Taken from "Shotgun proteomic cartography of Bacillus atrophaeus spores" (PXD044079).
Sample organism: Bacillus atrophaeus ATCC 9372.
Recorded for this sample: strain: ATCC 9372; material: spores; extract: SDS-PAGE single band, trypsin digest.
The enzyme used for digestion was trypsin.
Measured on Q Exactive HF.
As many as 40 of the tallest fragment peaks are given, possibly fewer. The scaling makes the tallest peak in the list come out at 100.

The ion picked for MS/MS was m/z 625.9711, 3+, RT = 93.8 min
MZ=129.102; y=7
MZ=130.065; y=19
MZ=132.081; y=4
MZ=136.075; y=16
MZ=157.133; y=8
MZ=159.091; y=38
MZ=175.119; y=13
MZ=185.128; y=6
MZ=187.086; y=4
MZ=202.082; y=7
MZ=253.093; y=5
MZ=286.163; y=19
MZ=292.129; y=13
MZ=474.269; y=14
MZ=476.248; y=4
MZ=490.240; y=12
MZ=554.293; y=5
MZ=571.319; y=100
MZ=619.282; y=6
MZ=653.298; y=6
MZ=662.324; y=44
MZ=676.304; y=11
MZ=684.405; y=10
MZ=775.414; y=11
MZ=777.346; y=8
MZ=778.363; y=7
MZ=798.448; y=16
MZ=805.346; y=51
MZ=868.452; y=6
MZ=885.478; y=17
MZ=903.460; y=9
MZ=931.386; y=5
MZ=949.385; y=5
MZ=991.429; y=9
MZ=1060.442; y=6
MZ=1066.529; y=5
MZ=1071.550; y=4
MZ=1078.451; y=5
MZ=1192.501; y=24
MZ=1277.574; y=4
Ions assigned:
159.091  immonium W
175.119  y1
202.082  int SN
286.163  y5²⁺
474.269  y4
490.240  b4
554.293  y5-NH3
571.319  y5
619.282  b5
653.298  b11²⁺
676.304  b6
684.405  y6
778.363  b14-NH3²⁺
798.448  y7
805.346  b7
868.452  y8-NH3
885.478  y8
991.429  b8
1060.442  b9-H2O
1071.550  y9
1078.451  b9
1192.501  b10
Peptide call: RAFDEGEWSNLPGLER 99%
Formula: C82H122N24O27
Calculated mass: 1874.8911 Da
Mass error: +0.2 ppm
Matched intensity: 68%
From protein: Betaine-aldehyde dehydrogenase (BATR1942_13345, A0ABM5M0A5)
Residues: 51-66
Protein's organism: Bacillus atrophaeus
Observed mass: 1874.891 Da
Order not shown by the fragments: R1-D4, G13-E15